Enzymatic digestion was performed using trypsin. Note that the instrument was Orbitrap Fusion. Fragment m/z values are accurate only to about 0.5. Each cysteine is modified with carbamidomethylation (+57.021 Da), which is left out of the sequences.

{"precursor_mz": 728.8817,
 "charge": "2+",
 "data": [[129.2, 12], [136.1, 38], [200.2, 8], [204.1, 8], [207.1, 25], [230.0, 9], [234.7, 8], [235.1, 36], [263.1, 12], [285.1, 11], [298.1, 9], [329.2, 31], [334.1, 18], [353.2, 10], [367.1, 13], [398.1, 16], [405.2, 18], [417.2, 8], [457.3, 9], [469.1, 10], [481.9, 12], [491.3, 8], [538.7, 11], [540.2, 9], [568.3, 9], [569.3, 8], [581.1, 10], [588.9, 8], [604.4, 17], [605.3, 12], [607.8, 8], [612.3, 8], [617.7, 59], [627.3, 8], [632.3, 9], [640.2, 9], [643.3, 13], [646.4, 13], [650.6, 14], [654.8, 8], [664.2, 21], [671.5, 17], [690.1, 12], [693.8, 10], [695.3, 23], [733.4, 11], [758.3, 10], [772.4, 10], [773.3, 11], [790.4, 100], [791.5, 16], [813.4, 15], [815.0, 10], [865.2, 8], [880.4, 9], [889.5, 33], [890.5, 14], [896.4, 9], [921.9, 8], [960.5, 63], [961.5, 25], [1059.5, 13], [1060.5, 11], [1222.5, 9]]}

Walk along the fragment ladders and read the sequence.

Charge 2+ and m/z 728.8817 put the neutral mass of the precursor at 1455.749 Da.

We read the y series from the C-terminus, starting from water plus a proton (19.018):
y ion 329.2: +310.2 = a gap consistent with F + Y, or M(+15.99) + Y
y ion 457.3: +128.1 = K/Q
y ion 604.4: +147.1 = F
y ion 733.4: +129.0 = E
y ion 790.4: +57.0 = G
y ion 889.5: +99.1 = V
y ion 960.5: +71.0 = A
y ion 1059.5: +99.0 = V
y ion 1222.5: +163.0 = Y
Delta (MH+ - last y): 234.3 = a gap consistent with A + Y, or F + S, or H + P, or M(+15.99) + S

Stepping through the b ions from the N-terminus, beginning from a proton (1.007):
b2 235.1: +234.1 = a gap consistent with A + Y, or F + S, or H + P, or M(+15.99) + S
b3 398.1: +163.0 = Y
b5 568.3: +170.2 = a gap consistent with A + V, or G + L/I

The steps fix <234.1>YVAVGEF(K/Q)<310.2>, where a mass stands for residues that they leave open.

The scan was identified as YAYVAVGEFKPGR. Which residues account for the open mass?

234.1: YA, 234.100 by calculation
310.2: PGR, 310.175 by calculation
The whole peptide comes to 1455.751 Da, against 1455.749 measured.

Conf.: 99%
Annotated peaks: a2 at 207.1 | b2 at 235.1 | y3 at 329.2 | b3 at 398.1 | y4 at 457.3 | a5 at 540.2 | b5 at 568.3 | y5 at 604.4 | y6 at 733.4 | y7-H2O at 772.4 | y7 at 790.4 | y7 M+1 at 791.5 | y8 at 889.5 | y8 M+1 at 890.5 | y9 at 960.5 | y9 M+1 at 961.5 | y10 at 1059.5 | y10 M+1 at 1060.5 | y11 at 1222.5